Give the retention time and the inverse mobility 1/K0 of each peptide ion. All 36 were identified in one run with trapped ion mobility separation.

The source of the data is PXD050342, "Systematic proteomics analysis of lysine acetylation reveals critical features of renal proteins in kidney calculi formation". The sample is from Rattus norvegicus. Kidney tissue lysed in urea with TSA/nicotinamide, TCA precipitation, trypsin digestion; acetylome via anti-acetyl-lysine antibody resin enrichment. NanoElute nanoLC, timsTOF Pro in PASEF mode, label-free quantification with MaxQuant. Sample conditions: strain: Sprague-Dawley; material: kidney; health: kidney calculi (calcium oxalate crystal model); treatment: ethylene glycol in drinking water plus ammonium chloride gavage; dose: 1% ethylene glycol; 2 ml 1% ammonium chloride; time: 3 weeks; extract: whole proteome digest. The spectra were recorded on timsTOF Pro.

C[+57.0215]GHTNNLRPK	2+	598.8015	6.3	0.958
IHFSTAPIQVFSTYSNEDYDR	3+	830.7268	69.3	0.978
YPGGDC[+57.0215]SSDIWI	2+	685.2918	72.5	0.992
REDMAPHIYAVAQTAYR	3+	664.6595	39.2	0.910
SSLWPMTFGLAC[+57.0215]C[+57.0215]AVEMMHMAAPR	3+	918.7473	84.2	1.087
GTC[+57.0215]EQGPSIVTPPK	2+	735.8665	27.8	1.037
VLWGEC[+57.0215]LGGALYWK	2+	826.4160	79.3	1.099
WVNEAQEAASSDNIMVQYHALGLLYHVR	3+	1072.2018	77.1	1.174
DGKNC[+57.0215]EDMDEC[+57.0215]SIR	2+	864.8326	13.2	1.065
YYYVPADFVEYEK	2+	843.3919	67.0	1.108
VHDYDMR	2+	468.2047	8.5	0.862
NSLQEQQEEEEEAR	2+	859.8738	11.7	1.065
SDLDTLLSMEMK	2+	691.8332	75.5	1.012
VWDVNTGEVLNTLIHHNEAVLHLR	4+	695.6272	79.0	0.975
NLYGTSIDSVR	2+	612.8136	35.1	0.960
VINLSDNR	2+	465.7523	17.9	0.836
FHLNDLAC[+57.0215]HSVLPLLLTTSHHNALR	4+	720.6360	72.2	0.976
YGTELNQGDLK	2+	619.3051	23.5	0.938
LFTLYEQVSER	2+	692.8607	56.9	1.004
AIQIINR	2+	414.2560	25.2	0.781
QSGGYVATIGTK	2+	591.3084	21.7	0.927
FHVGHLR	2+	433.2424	11.1	0.830
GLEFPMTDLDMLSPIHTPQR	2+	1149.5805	79.8	1.312
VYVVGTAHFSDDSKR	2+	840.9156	22.9	1.175
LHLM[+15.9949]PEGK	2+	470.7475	11.3	0.854
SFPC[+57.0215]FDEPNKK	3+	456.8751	29.9	0.767
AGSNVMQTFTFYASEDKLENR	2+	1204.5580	66.8	1.305
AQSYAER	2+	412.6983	6.6	0.781
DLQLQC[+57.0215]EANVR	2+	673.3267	32.1	0.964
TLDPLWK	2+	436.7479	47.7	0.807
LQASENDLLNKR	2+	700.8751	21.9	1.025
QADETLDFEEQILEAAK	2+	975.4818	78.5	1.199
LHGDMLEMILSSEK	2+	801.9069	72.7	1.101
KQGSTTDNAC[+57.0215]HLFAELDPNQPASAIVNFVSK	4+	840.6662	78.4	0.959
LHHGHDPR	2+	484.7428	4.0	0.858
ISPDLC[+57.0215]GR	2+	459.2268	18.7	0.823